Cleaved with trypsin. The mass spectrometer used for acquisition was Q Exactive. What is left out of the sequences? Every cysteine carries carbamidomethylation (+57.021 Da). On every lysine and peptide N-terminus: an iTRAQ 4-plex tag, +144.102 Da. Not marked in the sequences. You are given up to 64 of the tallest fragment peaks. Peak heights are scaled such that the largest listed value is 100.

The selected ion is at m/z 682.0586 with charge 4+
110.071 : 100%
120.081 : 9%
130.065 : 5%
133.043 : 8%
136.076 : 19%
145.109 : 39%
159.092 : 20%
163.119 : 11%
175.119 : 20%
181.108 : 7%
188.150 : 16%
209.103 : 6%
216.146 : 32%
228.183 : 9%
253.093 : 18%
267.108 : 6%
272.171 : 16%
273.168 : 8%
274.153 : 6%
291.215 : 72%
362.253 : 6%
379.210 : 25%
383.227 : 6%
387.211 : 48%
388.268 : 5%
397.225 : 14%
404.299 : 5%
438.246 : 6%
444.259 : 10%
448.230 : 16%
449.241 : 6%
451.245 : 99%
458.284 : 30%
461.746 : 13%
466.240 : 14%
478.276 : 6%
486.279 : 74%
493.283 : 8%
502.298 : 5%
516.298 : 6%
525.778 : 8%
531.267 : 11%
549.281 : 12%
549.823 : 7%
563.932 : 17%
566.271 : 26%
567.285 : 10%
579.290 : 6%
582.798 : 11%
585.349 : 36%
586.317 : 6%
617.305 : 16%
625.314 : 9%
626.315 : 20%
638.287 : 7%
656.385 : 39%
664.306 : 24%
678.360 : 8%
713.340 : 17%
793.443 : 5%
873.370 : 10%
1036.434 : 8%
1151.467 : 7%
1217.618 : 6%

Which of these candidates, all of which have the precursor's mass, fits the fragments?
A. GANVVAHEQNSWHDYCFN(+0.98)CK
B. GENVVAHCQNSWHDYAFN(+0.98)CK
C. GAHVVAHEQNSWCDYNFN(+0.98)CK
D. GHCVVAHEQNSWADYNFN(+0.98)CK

A fits best. b and y ions matched: 19 for A, 4 for B, 5 for C and 4 for D.

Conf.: firm
Identified fragments:
y1	291.215
y2	451.245
y3	566.271
y4	713.340
y5	873.370
y6	1036.434
y7	1151.467
b2	273.168
b3	387.211
b4	486.279
b5	585.349
b6	656.385
b7	793.443
b7(2+)	397.225
b8(2+)	461.746
b9(2+)	525.778
b10(2+)	582.798
b11(2+)	626.315
b14(3+)	563.932
b11-H2O(2+)	617.305
a4	458.284
internal AH-CO	181.108
internal AH	209.103
internal HD	253.093
internal HE	267.108
imm(H)	110.071
imm(F)	120.081
imm(C(cam))	133.043
imm(Y)	136.076
imm(W)	159.092
cleaved tag	145.109